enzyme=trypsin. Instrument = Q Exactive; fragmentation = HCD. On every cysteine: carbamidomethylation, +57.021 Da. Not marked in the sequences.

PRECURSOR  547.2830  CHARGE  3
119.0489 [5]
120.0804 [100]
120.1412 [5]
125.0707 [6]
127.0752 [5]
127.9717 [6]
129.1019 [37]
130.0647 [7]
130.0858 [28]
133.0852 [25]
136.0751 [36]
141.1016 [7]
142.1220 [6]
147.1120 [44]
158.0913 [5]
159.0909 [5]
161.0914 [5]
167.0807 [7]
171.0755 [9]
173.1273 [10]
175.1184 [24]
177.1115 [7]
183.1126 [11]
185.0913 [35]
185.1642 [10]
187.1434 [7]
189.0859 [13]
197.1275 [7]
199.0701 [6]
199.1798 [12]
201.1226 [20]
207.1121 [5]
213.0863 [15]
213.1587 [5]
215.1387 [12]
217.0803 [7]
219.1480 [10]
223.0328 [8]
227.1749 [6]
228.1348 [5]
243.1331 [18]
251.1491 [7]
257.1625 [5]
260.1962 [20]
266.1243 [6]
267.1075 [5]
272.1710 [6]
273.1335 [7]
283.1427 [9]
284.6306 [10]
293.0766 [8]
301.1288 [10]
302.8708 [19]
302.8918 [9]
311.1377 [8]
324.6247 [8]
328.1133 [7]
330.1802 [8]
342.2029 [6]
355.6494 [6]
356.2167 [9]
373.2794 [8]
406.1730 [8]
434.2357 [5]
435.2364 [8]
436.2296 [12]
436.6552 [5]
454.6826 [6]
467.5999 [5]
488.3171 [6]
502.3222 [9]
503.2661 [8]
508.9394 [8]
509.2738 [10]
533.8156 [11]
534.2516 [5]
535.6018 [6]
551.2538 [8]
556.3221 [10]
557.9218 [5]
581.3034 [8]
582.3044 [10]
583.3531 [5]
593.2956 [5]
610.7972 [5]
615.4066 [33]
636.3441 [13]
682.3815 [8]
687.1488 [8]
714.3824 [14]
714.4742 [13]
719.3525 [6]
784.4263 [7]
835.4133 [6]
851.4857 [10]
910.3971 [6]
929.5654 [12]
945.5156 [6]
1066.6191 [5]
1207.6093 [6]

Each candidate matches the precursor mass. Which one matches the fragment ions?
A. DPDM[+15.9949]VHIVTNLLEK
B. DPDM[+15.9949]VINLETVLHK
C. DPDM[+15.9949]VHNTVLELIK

C fits best.

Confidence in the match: 0.99
Explained peaks:
147.1120	y1+
129.1019	y1-H2O+
185.0913	a2+
615.4066	y5+
130.0858	y1-NH3+
260.1962	y2+
213.0863	b2+
714.3824	y12++
714.4742	y6+
929.5654	y8+
533.8156	y9++
509.2738	y13+++ 13C
502.3222	y4+
356.2167	internal-LEL
373.2794	y3+
682.3815	y12-CH4SO++
508.9394	y13+++
328.1133	b3+
187.1434	y3++
342.2029	internal-VLE
454.6826	b8-H2O++
583.3531	y10++
1066.6191	y9+